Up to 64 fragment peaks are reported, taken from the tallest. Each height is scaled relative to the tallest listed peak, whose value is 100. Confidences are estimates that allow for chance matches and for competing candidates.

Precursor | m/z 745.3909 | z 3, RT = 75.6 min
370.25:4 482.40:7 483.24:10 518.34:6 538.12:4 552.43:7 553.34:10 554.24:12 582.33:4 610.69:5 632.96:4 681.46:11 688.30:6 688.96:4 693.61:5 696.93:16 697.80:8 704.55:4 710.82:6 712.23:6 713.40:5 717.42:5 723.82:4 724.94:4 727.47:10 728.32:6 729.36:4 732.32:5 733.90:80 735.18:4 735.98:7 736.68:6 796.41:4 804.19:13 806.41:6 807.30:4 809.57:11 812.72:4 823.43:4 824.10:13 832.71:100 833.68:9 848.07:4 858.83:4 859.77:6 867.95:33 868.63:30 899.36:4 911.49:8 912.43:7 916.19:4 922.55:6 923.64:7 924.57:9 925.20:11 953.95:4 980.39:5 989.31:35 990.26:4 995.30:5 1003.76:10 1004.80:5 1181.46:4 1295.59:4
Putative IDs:
1) QEELAGTIQNDILKEFMVR	near certain, 99%
Modifications: none
Chemical formula: C97H160N26O32S
Cleavages seen: 11 of 18
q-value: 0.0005
Measured neutral mass: 2233.151 Da
Residues whose order the peaks leave open: Q1-E2, T7-I8, N10-I12, F16-R19
Matched peaks: {"552.43": "y4", "681.46": "y5 +E", "809.57": "y6 +K", "922.55": "y7 +L", "632.96": "y10 2+ +NDI", "696.93": "y11 2+ +Q", "804.19": "y13 2+ +TI", "832.71": "y14 2+ +G", "867.95": "y15 2+ +A", "924.57": "y16 2+ +L", "989.31": "y17 2+ +E", "370.25": "b3-NH3", "482.40": "b4-H2O", "483.24": "b4-NH3", "553.34": "b5-H2O", "554.24": "b5-NH3"}

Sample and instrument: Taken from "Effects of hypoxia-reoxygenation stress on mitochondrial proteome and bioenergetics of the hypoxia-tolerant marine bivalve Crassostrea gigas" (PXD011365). The sample derives from Magallana gigas. Sample details: material: gill mitochondria. The proteins were cleaved with trypsin. How were the ions fragmented? By CID. Fragment masses are of low resolution, good to about 0.5 m/z.